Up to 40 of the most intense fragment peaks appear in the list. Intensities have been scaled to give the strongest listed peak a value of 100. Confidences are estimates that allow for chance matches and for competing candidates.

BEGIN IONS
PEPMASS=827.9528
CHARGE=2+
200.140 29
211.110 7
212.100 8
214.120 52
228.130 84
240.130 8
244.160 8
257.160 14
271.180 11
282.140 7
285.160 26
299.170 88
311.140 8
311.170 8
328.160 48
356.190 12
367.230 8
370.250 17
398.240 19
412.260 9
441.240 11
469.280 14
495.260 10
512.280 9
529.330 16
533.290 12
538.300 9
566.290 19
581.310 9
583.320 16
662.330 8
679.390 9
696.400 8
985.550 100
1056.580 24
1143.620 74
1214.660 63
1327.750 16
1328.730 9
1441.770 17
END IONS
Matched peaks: 533.290 = y4; 662.330 = y5; 985.550 = y8; 1056.580 = y9; 1143.620 = y10; 1214.660 = y11; 1327.750 = y12; 1441.770 = y13; 214.120 = b2; 328.160 = b3; 441.240 = b4; 512.280 = b5; 311.140 = b3-NH3; 495.260 = b5-NH3; 581.310 = b6-H2O; 299.170 = internal-NLA; 398.240 = internal-VNLA
Peptide: NVNLASAPLLEQVMR (confident, 99%)
Mods: none | Calculated mass: 1653.8872 Da | Protein: Sterol 26-hydroxylase, mitochondrial (Cyp27a1, P17178) | Protein's organism: Rattus norvegicus

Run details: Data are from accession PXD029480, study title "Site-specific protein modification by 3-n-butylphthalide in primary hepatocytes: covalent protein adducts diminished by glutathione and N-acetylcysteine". The sample analysed here came from Rattus norvegicus. Digestion protease: trypsin. The measurements were made on Q Exactive HF-X.